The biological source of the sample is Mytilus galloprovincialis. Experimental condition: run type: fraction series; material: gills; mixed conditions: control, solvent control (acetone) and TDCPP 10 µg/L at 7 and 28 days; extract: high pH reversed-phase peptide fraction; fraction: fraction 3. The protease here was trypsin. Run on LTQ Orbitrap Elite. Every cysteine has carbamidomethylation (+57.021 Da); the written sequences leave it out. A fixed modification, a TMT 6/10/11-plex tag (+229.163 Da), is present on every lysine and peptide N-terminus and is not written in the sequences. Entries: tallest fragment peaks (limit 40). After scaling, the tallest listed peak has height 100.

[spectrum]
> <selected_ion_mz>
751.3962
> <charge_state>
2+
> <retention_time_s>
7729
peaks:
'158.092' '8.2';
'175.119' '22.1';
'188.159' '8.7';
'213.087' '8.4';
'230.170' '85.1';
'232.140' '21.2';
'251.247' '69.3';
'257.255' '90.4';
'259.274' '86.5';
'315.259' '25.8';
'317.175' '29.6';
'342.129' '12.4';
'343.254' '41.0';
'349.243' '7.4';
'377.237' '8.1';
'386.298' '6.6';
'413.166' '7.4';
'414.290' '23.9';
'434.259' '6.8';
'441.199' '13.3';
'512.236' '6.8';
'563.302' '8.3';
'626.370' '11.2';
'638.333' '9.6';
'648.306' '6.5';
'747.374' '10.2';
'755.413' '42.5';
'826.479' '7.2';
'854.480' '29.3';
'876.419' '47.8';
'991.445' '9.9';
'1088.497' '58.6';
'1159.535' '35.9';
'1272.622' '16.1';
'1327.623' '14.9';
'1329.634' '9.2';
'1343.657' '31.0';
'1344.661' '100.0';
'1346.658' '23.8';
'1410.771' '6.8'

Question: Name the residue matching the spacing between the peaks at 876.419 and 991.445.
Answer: Observed 115.026, residue mass 115.027, matched to aspartate (D).

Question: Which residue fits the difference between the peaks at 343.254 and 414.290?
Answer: Subtraction gives 71.036, which matches the residue mass of alanine (A) (71.037).

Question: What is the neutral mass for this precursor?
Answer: 1500.778 Da, obtained as 2 × (m/z − 1.00728).

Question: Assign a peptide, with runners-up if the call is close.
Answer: LAPDEVWTEGR (0.99)

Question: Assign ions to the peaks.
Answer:
  175.119 y1 +R
  232.140 y2 +G
  648.306 y5 +WTE
  747.374 y6 +V
  876.419 y7 +E
  991.445 y8 +D
  1088.497 y9 +P
  1159.535 y10 +A
  343.254 b1 +L
  414.290 b2 +A
  626.370 b4 +PD
  755.413 b5 +E
  854.480 b6 +V
  158.092 y1-NH3
  315.259 a1
  386.298 a2
  342.129 int(PDE)
  413.166 int(APDE)
  441.199 int(PDEV)
  230.170 tag ion

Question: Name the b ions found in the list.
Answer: b1, b2, b4, b5 and b6.

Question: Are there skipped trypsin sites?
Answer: No.

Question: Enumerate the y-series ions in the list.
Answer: y1, y2, y5, y6, y7, y8, y9 and y10.